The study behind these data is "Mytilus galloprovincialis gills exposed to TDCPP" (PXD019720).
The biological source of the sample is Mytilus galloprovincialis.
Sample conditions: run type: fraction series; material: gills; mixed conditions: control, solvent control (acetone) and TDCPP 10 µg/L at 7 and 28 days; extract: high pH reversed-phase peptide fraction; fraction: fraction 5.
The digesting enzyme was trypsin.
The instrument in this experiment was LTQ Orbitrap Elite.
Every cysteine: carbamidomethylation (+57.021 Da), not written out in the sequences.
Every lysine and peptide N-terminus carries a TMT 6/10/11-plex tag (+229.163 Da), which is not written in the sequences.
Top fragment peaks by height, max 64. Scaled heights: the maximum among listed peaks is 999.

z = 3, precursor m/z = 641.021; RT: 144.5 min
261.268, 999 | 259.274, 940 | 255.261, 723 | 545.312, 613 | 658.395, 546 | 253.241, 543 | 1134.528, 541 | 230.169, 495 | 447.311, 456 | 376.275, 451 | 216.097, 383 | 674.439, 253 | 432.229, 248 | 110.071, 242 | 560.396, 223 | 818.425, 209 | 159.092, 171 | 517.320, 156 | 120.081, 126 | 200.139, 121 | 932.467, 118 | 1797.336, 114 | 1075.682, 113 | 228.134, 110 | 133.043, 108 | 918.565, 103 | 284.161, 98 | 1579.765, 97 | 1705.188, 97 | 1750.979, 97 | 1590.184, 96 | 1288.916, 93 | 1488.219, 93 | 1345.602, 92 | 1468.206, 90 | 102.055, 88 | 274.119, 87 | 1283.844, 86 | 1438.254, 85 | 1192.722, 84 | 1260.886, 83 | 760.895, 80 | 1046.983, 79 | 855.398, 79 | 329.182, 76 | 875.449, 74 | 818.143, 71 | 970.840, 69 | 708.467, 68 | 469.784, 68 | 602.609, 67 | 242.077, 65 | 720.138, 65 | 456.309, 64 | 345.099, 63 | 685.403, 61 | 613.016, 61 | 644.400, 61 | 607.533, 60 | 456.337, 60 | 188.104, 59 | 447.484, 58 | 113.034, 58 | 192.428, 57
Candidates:
- DSILCGGSDLNLAK [almost certain]
Chemical formula: C76[13C]8H143N19[15N]2O27S; Bonds covered: 11 of 13; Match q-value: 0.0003; Measured neutral mass: 1920.041 Da; Residues whose order the peaks leave open: D1-S2, S8-D9
Matched peaks: 376.275 y1; 447.311 y2; 560.396 y3; 674.439 y4; 432.229 b2; 545.312 b3; 658.395 b4; 818.425 b5; 875.449 b6; 932.467 b7; 1134.528 b9; 517.320 a3; 133.043 immonium C(cam); 230.169 intact tag